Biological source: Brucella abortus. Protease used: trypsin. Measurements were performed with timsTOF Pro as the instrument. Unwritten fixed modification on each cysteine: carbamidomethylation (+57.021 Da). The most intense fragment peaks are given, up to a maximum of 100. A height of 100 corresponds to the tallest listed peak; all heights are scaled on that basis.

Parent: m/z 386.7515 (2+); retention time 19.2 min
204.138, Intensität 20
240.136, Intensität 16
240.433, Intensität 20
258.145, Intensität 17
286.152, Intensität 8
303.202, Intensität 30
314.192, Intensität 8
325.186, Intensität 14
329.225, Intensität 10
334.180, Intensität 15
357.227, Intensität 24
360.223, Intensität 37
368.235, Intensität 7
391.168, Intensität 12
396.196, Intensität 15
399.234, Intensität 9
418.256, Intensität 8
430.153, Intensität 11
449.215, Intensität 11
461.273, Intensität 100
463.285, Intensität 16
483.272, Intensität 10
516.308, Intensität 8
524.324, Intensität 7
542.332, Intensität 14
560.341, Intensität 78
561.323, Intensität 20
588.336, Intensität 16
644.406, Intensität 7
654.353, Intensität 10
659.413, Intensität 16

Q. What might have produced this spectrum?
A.
#1 LVVTGVGK	confident

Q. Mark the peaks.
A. 204.138 -> y2, 240.136 -> int VTG-H2O, 258.145 -> int VTG, 303.202 -> y3, 360.223 -> y4, 461.273 -> y5, 542.332 -> y6-H2O, 560.341 -> y6, 659.413 -> y7

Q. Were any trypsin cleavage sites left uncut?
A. Missed cleavages: none.